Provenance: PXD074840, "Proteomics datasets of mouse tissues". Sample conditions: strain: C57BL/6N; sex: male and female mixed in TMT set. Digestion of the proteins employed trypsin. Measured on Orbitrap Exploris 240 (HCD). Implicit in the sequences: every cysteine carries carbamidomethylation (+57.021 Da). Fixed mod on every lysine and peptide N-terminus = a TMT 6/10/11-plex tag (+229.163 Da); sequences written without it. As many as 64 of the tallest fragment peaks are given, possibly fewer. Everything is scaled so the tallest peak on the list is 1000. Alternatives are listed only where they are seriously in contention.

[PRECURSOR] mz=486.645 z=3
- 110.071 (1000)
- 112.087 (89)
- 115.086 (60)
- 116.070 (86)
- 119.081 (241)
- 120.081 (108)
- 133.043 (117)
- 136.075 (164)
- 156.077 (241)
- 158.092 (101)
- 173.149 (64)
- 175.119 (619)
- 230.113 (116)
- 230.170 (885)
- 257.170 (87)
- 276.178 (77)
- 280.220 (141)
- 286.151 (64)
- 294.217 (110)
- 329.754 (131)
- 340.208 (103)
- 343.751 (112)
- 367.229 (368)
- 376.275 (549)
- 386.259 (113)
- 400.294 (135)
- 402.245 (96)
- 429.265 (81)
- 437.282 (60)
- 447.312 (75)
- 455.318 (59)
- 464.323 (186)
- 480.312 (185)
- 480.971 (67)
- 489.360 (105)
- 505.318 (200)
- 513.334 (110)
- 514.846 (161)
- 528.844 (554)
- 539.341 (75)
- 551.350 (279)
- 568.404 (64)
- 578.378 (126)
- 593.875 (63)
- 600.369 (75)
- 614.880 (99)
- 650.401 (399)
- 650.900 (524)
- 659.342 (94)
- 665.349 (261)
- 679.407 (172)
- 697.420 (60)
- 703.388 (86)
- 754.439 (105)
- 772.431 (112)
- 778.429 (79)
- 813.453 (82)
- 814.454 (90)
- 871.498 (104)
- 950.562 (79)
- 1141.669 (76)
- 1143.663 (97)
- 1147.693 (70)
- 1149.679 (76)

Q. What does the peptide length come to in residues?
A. The peptide has 8 residues.

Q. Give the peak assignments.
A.
175.119,y1 +R
402.245,y3 +VQ
659.342,y5 +QE
772.431,y6 +L
871.498,y7 +V
294.217,b1++ +K
343.751,b2++ +V
400.294,b3++ +L
464.323,b4++ +Q
528.844,b5++ +E
578.378,b6++ +V
158.092,y1-NH3
286.151,y2-NH3
455.318,b4-H2O++
480.971,precursor-NH3+++
112.087,imm(R-NH3)
230.170,cleaved tag

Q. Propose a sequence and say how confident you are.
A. KVLQEVQR
Certainty: 99%

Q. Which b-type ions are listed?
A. b1, b2, b3, b4, b5 and b6.

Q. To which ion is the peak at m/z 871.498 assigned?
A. m/z 871.498: y7, the last 7 residues (VLQEVQR), charge 1+.

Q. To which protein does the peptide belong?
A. Thiol S-methyltransferase TMT1B (Tmt1b, Q9DD20), residues 155 to 162.

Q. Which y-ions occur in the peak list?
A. y1, y3, y5, y6 and y7.